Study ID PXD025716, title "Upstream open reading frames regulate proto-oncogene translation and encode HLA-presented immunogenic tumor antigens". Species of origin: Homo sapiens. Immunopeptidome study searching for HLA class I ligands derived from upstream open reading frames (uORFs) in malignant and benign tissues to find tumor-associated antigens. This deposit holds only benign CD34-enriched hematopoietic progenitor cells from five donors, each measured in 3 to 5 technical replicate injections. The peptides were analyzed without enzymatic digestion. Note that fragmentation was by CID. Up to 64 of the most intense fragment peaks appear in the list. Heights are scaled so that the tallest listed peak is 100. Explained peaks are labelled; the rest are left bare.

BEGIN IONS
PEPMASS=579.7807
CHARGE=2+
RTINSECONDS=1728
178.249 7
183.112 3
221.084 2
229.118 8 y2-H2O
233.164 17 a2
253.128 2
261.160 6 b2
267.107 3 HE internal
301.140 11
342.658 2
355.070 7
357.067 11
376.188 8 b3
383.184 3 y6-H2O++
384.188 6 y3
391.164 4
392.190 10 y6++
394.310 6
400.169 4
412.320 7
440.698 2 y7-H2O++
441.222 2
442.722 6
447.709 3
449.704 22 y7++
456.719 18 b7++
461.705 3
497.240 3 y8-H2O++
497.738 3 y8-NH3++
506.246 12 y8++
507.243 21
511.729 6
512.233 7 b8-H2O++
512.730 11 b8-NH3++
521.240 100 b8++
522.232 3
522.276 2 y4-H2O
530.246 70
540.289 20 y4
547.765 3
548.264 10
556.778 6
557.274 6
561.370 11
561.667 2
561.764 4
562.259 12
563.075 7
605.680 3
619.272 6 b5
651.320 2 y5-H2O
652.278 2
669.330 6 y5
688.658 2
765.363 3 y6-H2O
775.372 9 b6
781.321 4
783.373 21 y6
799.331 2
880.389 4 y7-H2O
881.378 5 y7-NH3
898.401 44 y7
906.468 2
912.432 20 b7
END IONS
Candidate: FLDNERHEV
Posterior probability: 99%
Competing matches: n/a
Mods: none | Explained intensity: 60% | Backbone bonds with an ion: 8 of 8 | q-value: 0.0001 | Taxon: Homo sapiens | Precursor neutral mass: 1157.547 Da